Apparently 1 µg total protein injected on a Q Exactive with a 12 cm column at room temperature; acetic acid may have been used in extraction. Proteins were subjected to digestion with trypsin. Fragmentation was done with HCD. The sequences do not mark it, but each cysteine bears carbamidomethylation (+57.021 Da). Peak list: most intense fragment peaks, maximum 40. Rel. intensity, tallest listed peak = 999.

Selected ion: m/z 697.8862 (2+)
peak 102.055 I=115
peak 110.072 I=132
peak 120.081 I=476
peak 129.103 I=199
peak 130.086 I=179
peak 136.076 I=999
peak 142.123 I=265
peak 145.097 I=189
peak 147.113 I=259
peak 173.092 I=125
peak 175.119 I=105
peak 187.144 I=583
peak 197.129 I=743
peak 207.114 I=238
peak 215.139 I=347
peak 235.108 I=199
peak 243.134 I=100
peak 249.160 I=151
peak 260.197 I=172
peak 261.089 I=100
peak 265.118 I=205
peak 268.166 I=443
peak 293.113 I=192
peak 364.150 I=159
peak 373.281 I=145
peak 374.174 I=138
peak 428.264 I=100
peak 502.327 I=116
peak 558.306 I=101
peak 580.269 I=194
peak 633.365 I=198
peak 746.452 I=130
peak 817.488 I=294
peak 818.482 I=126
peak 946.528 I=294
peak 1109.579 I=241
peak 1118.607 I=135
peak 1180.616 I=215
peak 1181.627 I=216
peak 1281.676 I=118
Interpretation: ITAYEALMELIK
P(correct): 0.99
PTMs: none
Calculated monoisotopic mass: 1393.7527 Da
Intensity explained: 79%
Bonds covered: 10 of 11
Measured neutral mass: 1393.758 Da
Order not shown by the fragments: A3-Y4
Peak assignments: 102.055 imm(E); 129.103 y1-H2O; 130.086 y1-NH3; 136.076 imm(Y); 145.097 TA-CO internal; 147.113 y1; 173.092 TA internal; 187.144 a2; 197.129 b2-H2O; 207.114 AY-CO internal; 215.139 b2; 235.108 AY internal; 243.134 EL internal; 260.197 y2; 261.089 ME internal; 265.118 YE-CO internal; 268.166 b3-H2O; 293.113 YE internal; 364.150 AYE internal; 373.281 y3; 374.174 LME internal; 502.327 y4; 633.365 y5; 746.452 y6; 817.488 y7; 946.528 y8; 1180.616 y10; 1181.627 y10 isotope; 1281.676 y11